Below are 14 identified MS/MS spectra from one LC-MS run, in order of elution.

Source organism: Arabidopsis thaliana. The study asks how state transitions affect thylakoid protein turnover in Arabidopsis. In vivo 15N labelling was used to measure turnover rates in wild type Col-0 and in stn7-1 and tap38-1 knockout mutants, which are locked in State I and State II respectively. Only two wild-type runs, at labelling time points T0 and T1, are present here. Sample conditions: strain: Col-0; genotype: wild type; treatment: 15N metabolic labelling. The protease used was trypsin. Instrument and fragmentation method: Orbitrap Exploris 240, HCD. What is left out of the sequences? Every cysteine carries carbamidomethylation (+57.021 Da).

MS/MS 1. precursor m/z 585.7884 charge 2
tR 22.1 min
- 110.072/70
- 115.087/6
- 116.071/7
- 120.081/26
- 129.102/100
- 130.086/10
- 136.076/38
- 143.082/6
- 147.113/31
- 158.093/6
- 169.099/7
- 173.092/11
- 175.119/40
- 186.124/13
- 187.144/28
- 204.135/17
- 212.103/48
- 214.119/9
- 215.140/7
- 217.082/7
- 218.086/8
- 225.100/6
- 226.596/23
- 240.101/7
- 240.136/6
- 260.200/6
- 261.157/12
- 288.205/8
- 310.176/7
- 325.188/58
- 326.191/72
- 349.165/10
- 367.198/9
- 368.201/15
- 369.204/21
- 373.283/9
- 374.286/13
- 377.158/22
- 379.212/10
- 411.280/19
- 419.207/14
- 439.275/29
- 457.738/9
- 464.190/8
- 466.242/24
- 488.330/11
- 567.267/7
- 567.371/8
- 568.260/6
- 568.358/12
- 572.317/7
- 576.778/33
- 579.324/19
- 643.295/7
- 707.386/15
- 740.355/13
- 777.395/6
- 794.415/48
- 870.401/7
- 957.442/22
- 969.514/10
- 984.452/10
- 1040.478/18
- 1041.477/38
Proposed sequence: [-17.0265]-QQHSQSLGFR
Confidence in the match: 0.99
Calculated monoisotopic mass: 1169.5578 Da
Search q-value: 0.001
Neutral mass: 1169.562 Da
Stretches of unproven order: Q1-Q2, S6-L7, G8-F9
Labelled peaks: 110.072 -> Imm-H, 120.081 -> Imm-F, 158.093 -> y1-NH3, 175.119 -> y1, 212.103 -> a2, 240.101 -> b2, 349.165 -> a3, 377.158 -> b3, 379.212 -> y3, 464.190 -> b4, 466.242 -> y8++, 576.778 -> prec-H2O++, 579.324 -> y5, 707.386 -> y6, 777.395 -> y7-NH3, 794.415 -> y7

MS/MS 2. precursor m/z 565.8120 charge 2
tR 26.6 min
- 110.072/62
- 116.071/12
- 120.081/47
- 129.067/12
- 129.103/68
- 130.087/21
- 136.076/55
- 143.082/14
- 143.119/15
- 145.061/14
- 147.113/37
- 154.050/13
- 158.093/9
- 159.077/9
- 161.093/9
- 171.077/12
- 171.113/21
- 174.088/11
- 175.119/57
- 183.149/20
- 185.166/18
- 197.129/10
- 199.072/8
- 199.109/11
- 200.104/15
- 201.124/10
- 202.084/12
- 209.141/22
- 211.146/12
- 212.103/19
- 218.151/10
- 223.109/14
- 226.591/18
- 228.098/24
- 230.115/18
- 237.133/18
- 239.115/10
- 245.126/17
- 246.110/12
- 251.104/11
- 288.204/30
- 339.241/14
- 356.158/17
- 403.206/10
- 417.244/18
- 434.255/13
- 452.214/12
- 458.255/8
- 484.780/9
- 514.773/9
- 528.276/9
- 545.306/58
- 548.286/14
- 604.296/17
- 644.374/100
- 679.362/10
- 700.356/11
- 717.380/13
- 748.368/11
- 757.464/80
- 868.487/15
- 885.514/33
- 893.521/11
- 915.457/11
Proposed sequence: SGTQLVQEIR
Confidence in the match: 0.99
Calculated monoisotopic mass: 1129.6091 Da
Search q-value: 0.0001
Neutral mass: 1129.609 Da
Stretches of unproven order: S1-G2
Labelled peaks: 145.061 -> b2, 158.093 -> y1-NH3, 175.119 -> y1, 228.098 -> b3-H2O, 246.110 -> b3, 288.204 -> y2, 356.158 -> b4-H2O, 417.244 -> y3, 434.255 -> y7-H2O++, 484.780 -> y8-H2O++, 528.276 -> y4-NH3, 545.306 -> y4, 644.374 -> y5, 757.464 -> y6, 868.487 -> y7-NH3, 885.514 -> y7

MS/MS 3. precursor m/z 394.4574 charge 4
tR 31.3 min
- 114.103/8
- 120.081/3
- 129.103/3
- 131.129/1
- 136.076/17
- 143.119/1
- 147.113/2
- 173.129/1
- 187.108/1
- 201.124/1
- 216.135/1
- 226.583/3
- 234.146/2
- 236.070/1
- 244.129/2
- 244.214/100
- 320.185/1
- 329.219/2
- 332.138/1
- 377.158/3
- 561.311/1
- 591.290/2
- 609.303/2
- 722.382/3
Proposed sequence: EQHTLIIYDDLSK
Confidence in the match: 0.90
Calculated monoisotopic mass: 1573.7988 Da
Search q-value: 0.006
Neutral mass: 1573.800 Da
Stretches of unproven order: E1-L5, I7-L11
Labelled peaks: 129.103 -> y1-H2O, 136.076 -> Imm-Y, 147.113 -> y1, 216.135 -> y2-H2O, 234.146 -> y2, 329.219 -> y3-H2O, 377.158 -> b3-H2O, 591.290 -> b5-H2O, 609.303 -> b5, 722.382 -> b6

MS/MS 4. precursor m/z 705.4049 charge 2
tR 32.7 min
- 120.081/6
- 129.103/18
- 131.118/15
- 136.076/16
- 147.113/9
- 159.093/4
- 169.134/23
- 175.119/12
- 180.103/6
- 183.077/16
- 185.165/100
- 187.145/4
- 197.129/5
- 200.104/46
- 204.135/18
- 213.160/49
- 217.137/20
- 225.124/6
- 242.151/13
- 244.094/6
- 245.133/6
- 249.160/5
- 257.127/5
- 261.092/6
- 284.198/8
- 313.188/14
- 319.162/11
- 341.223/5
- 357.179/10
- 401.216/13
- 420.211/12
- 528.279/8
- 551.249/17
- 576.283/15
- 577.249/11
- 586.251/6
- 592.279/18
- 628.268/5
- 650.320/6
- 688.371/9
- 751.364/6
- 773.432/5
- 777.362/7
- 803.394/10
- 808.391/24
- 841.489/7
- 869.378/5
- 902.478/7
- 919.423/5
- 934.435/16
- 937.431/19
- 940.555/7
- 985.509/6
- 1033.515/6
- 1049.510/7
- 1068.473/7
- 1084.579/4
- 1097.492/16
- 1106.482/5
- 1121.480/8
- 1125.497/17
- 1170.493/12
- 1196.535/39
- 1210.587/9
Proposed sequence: KNQVVVLLDPER
Confidence in the match: 0.90
Calculated monoisotopic mass: 1408.8038 Da
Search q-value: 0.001
Neutral mass: 1408.795 Da
Stretches of unproven order: K1-V4, V6-D9, P10-E11
Labelled peaks: 175.119 -> y1, 401.216 -> y3, 841.489 -> y7, 940.555 -> y8
Looks chimeric with: LQDWYNPGSM[+15.9949]GK (2+, m/z 706.32): 147.113 -> y1, 204.135 -> y2, 242.151 -> b2, 357.179 -> b3, 592.279 -> y6, 869.378 -> y8, 1170.493 -> y10

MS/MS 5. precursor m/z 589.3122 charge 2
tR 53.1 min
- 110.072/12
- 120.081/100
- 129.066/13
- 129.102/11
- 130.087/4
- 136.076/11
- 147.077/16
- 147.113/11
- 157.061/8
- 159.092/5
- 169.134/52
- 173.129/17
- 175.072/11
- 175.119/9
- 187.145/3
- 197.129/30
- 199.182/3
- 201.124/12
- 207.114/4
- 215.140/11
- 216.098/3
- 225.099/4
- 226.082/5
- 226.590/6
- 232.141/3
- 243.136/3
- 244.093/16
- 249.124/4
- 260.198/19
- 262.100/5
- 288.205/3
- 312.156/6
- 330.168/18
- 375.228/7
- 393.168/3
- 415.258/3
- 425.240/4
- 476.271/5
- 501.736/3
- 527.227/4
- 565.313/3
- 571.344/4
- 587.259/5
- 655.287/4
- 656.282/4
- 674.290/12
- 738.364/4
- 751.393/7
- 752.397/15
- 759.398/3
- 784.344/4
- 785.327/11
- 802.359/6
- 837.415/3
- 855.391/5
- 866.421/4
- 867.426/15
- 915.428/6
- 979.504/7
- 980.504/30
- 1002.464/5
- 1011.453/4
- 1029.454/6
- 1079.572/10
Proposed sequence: TLDIVCDTLK
Confidence in the match: 0.98
Calculated monoisotopic mass: 1176.6060 Da
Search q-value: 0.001
Neutral mass: 1176.610 Da
Stretches of unproven order: T1-L2, I4-C6, D7-T8
Labelled peaks: 129.102 -> y1-H2O, 130.087 -> y1-NH3, 147.113 -> y1, 187.145 -> a2, 197.129 -> b2-H2O, 215.140 -> b2, 260.198 -> y2, 312.156 -> b3-H2O, 330.168 -> b3, 425.240 -> b4-H2O, 476.271 -> y4

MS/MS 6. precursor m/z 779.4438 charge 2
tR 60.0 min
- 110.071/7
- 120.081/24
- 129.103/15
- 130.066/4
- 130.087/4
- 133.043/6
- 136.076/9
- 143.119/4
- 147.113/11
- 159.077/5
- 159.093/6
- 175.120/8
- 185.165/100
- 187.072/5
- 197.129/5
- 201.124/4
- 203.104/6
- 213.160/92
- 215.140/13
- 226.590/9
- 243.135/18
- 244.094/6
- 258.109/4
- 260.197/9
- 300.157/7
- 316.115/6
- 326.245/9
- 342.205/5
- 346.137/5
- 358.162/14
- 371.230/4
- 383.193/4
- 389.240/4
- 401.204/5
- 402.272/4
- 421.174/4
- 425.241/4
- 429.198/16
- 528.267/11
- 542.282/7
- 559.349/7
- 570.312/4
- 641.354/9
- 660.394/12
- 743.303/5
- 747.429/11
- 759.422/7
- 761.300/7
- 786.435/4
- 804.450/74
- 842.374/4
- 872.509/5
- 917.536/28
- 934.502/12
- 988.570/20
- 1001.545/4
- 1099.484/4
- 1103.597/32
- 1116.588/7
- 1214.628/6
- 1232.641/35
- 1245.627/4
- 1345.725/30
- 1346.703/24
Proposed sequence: IVIEDAIGSTGLELK
Confidence in the match: 0.99
Calculated monoisotopic mass: 1556.8661 Da
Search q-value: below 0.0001
Neutral mass: 1556.873 Da
Stretches of unproven order: I1-V2, G11-L12
Labelled peaks: 129.103 -> y1-H2O, 130.087 -> y1-NH3, 147.113 -> y1, 159.077 -> internal TG, 185.165 -> a2, 187.072 -> internal DA, 213.160 -> b2, 215.140 -> internal IE-CO, 243.135 -> internal IE, 260.197 -> y2, 300.157 -> internal DAI, 316.115 -> internal EDA, 326.245 -> b3, 342.205 -> internal VIE, 358.162 -> internal IED, 371.230 -> y3-H2O, 389.240 -> y3, 401.204 -> internal TGLE, 429.198 -> internal IEDA, 559.349 -> y5, 570.312 -> b5, 641.354 -> b6, 660.394 -> y6, 747.429 -> y7, 786.435 -> y8-H2O, 804.450 -> y8, 917.536 -> y9, 988.570 -> y10, 1103.597 -> y11, 1214.628 -> y12-H2O, 1232.641 -> y12, 1345.725 -> y13

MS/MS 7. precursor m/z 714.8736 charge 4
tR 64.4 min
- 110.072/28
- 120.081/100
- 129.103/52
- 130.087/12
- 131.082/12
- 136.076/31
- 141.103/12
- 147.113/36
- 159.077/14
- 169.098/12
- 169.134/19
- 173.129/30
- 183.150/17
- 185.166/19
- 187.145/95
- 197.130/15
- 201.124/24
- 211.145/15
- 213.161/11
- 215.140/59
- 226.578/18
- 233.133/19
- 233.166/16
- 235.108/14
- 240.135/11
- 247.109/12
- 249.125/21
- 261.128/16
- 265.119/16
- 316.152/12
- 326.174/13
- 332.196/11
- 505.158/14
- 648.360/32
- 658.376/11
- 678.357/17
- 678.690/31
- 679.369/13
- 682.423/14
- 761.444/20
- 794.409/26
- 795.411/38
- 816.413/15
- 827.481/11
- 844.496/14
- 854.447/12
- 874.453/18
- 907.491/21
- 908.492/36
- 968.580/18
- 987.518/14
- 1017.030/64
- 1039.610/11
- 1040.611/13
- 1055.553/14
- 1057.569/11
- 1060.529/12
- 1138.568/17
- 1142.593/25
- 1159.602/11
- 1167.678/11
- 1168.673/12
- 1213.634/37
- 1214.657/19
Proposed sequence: ISDFTFIPVEHGEGLQVLHYEIGQK
Confidence in the match: 0.90
Calculated monoisotopic mass: 2855.4494 Da
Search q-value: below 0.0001
Neutral mass: 2855.465 Da
Stretches of unproven order: I1-S2, F4-I7, P8-E10, H11-L15, Q16-V17, H19-I22, G23-Q24
Labelled peaks: 110.072 -> Imm-H, 120.081 -> Imm-F, 129.103 -> y1-H2O, 130.087 -> y1-NH3, 136.076 -> Imm-Y, 147.113 -> y1, 173.129 -> a2, 201.124 -> b2, 316.152 -> b3, 326.174 -> internal PVE, 332.196 -> y3, 678.357 -> y18+++, 678.690 -> y18+++ 13C, 854.447 -> y15++, 874.453 -> y7, 987.518 -> y8, 1017.030 -> y18++, 1214.657 -> y10

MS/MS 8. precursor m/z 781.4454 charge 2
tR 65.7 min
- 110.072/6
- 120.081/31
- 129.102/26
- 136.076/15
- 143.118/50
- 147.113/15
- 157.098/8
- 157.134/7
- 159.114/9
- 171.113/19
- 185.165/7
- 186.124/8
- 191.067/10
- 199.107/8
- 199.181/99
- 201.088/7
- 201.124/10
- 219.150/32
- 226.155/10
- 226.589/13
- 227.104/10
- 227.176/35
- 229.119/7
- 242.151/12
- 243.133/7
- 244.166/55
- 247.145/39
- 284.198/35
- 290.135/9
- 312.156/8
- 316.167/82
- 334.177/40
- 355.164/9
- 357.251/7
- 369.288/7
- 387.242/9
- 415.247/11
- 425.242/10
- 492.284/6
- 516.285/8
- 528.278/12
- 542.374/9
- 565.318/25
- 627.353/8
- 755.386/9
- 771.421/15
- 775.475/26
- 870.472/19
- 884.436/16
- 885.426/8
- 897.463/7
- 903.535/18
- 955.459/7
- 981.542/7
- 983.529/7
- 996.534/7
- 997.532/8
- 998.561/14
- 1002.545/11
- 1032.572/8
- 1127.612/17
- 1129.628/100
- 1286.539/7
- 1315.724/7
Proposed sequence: VFSVPEGAPFTAVLK
Confidence in the match: 0.90
Calculated monoisotopic mass: 1560.8552 Da
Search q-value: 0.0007
Neutral mass: 1560.876 Da
Stretches of unproven order: V1-F2, G7-A8, P9-L14
Labelled peaks: 120.081 -> Imm-F, 129.102 -> y1-H2O, 147.113 -> y1, 219.150 -> a2, 247.145 -> b2, 284.198 -> internal AVL, 316.167 -> b3-H2O, 334.177 -> b3, 355.164 -> internal PEGA, 415.247 -> y8-NH3++, 516.285 -> internal PFTAV, 565.318 -> y11++, 775.475 -> y7, 903.535 -> y9, 1032.572 -> y10, 1129.628 -> y11, 1315.724 -> y13

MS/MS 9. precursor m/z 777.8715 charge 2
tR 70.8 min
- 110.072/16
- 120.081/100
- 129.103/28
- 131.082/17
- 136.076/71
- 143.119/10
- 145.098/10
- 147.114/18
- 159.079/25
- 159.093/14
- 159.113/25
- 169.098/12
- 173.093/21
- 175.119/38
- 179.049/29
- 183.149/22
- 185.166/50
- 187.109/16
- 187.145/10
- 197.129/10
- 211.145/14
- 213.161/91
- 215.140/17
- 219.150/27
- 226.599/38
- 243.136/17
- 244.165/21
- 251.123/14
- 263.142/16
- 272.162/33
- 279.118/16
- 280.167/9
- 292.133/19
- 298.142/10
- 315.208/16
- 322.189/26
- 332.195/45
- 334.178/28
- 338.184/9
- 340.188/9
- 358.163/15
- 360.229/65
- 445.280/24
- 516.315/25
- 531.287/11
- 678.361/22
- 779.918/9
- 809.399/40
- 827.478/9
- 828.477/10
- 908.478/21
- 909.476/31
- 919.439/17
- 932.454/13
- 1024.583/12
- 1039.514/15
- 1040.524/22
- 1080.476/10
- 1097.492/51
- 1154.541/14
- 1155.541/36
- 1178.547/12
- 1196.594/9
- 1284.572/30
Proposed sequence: SALEDMVMFNLER
Confidence in the match: 0.99
Calculated monoisotopic mass: 1553.7218 Da
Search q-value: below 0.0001
Neutral mass: 1553.728 Da
Stretches of unproven order: S1-A2, N10-E12
Labelled peaks: 120.081 -> Imm-F, 131.082 -> a2, 159.079 -> b2, 175.119 -> y1, 244.165 -> a3, 272.162 -> b3, 358.163 -> internal LED, 531.287 -> y4, 678.361 -> y5, 809.399 -> y6, 908.478 -> y7, 1039.514 -> y8, 1154.541 -> y9

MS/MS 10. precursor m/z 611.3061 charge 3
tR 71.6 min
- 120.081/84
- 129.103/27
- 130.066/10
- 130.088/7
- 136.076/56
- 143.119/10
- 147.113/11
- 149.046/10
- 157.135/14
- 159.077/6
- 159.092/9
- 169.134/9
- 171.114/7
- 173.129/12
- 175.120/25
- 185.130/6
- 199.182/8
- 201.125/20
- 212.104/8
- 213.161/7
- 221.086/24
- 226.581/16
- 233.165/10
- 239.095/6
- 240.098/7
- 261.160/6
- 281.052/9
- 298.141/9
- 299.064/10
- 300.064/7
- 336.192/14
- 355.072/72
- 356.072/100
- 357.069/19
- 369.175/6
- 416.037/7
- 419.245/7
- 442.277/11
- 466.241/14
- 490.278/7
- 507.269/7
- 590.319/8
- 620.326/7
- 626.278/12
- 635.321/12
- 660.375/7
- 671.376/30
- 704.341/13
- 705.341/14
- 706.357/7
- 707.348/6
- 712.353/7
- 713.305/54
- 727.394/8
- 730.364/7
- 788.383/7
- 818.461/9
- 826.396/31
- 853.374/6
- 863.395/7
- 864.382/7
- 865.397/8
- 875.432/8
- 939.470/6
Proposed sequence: EGLSLTEYIISCYGAR
Confidence in the match: 0.90
Calculated monoisotopic mass: 1830.8822 Da
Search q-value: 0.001
Neutral mass: 1830.896 Da
Stretches of unproven order: E1-E7, Y13-A15
Labelled peaks: 136.076 -> Imm-Y, 159.077 -> a2, 175.120 -> y1, 369.175 -> b4-H2O, 466.241 -> y4, 626.278 -> y5, 712.353 -> b7-H2O, 713.305 -> y6, 730.364 -> b7, 826.396 -> y7, 939.470 -> y8

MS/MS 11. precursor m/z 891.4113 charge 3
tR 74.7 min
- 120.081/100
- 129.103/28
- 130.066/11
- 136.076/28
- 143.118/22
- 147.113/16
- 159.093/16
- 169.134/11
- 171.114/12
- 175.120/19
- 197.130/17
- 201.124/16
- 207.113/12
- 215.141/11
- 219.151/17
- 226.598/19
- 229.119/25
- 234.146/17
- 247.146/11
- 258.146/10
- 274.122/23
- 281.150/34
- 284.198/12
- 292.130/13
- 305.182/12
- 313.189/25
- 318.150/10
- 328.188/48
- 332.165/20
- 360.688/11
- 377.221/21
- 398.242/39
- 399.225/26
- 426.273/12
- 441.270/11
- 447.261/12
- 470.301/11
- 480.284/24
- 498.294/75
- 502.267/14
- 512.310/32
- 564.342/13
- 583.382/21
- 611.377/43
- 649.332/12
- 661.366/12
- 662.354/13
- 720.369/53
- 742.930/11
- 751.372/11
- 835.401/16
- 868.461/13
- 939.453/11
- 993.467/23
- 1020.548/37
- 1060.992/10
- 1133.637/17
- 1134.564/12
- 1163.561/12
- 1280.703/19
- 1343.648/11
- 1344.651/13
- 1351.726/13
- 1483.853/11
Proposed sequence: FSGIFDEGLTESQMIEHMSDLASK
Confidence in the match: 0.90
Calculated monoisotopic mass: 2671.2146 Da
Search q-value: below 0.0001
Neutral mass: 2671.212 Da
Stretches of unproven order: F1-G3, I4-F5, D6-H17, M18-L21
Labelled peaks: 120.081 -> Imm-F, 129.103 -> y1-H2O, 147.113 -> y1, 201.124 -> y4-NH3++, 207.113 -> a2, 234.146 -> y2, 258.146 -> y5-H2O++, 274.122 -> b3-H2O, 292.130 -> b3, 305.182 -> y3, 751.372 -> y7, 1060.992 -> y19++
Looks chimeric with: LAM[+15.9949]VAFLGFAVQAAATGK (2+, m/z 891.48): 332.165 -> b3, 447.261 -> y5, 1020.548 -> y11, 1133.637 -> y12, 1280.703 -> y13

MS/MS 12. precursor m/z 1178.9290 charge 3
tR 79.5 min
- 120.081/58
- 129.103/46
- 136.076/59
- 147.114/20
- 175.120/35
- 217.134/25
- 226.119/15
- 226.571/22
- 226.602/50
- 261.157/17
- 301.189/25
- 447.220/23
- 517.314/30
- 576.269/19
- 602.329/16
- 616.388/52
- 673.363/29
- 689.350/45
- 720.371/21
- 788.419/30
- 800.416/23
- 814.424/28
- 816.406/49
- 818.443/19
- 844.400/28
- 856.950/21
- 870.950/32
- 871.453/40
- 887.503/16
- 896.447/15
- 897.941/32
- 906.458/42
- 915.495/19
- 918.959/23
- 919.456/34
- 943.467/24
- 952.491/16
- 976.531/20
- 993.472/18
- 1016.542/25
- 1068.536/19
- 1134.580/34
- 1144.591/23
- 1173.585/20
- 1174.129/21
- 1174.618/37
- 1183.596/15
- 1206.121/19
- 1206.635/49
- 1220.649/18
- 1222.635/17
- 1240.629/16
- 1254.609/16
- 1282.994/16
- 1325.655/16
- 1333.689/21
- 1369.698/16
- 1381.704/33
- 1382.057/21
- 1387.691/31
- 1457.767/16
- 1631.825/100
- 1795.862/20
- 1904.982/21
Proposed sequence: KGFLAVSDNKDAYAFLYPFGWQEVVIEGQDK
Confidence in the match: 0.90
Calculated monoisotopic mass: 3533.7507 Da
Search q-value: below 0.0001
Neutral mass: 3533.765 Da
Stretches of unproven order: K1-A5, S7-D8, N9-F15, P18-F19, G20-W21, G28-D30
Labelled peaks: 120.081 -> Imm-F, 129.103 -> y1-H2O, 136.076 -> Imm-Y, 147.114 -> y1, 447.220 -> y4, 517.314 -> b5, 576.269 -> y5, 616.388 -> b6, 689.350 -> y6, 788.419 -> y7, 814.424 -> b15++, 816.406 -> y14++, 818.443 -> b8, 870.950 -> b16++, 871.453 -> b16++ 13C, 887.503 -> y8, 897.941 -> y15++, 943.467 -> b17-H2O++, 952.491 -> b17++, 1016.542 -> y9, 1144.591 -> y10, 1369.698 -> y12-H2O, 1387.691 -> y12, 1631.825 -> y14

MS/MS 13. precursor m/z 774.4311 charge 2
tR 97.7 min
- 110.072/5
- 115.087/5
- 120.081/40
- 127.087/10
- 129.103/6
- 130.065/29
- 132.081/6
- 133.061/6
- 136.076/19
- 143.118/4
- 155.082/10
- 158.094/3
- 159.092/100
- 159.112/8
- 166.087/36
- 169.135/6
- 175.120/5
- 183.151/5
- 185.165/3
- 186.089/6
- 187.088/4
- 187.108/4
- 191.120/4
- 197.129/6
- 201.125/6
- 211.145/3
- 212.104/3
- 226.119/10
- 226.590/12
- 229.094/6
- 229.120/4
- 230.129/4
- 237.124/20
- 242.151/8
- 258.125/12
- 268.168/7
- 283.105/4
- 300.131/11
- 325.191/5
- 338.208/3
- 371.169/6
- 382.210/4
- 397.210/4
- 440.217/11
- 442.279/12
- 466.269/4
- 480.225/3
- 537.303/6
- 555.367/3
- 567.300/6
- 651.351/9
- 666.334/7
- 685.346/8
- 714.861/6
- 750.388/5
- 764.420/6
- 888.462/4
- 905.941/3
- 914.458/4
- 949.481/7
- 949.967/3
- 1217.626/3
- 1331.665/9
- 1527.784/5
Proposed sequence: [-17.0265]-QIIQAGGIVPQVDIN
Confidence in the match: 0.90
Calculated monoisotopic mass: 1546.8355 Da
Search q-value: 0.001
Neutral mass: 1546.848 Da
Stretches of unproven order: Q1-I3, P10-I14
Labelled peaks: 133.061 -> y1, 197.129 -> a2, 229.120 -> y2-NH3, 338.208 -> b3, 466.269 -> b4, 537.303 -> b5, 651.351 -> b7, 685.346 -> y6, 764.420 -> b8

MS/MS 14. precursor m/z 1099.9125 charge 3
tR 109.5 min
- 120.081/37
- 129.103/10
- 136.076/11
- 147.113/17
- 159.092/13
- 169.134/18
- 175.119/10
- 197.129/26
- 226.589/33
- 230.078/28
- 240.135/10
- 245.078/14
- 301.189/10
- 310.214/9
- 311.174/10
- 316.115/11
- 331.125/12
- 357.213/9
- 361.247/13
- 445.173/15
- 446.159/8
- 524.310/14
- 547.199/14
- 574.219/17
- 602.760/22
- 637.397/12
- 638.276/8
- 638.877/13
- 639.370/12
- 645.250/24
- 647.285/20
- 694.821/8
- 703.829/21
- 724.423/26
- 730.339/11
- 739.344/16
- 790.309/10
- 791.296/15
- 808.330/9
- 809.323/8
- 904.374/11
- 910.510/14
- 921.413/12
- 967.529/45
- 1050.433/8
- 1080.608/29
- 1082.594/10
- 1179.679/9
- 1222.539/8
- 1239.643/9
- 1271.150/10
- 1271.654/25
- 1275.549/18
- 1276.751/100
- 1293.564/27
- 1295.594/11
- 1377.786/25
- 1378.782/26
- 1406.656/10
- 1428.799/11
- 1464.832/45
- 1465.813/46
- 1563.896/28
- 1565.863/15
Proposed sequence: DNTDTGGFLETAAIAGSLVSTPVIGWSLYTLK
Confidence in the match: 0.99
Calculated monoisotopic mass: 3296.6816 Da
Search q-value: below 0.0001
Neutral mass: 3296.716 Da
Stretches of unproven order: D1-N2, G6-F8, T11-A12, A15-L18, T30-L31
Labelled peaks: 120.081 -> Imm-F, 129.103 -> y1-H2O, 136.076 -> Imm-Y, 147.113 -> y1, 159.092 -> Imm-W, 169.134 -> internal PV-CO, 197.129 -> internal PV, 230.078 -> b2, 310.214 -> internal PVI, 331.125 -> b3, 357.213 -> internal TAAI, 361.247 -> y3, 446.159 -> b4, 524.310 -> y4, 547.199 -> b5, 637.397 -> y5, 638.877 -> y11++, 724.423 -> y6, 790.309 -> b8-H2O, 791.296 -> b8-NH3, 808.330 -> b8, 904.374 -> b9-NH3, 910.510 -> y7, 921.413 -> b9, 967.529 -> y8, 1050.433 -> b10, 1080.608 -> y9, 1179.679 -> y10, 1222.539 -> b12, 1275.549 -> b13-H2O, 1276.751 -> y11, 1293.564 -> b13, 1377.786 -> y12, 1378.782 -> y12 13C, 1406.656 -> b14, 1464.832 -> y13, 1563.896 -> y14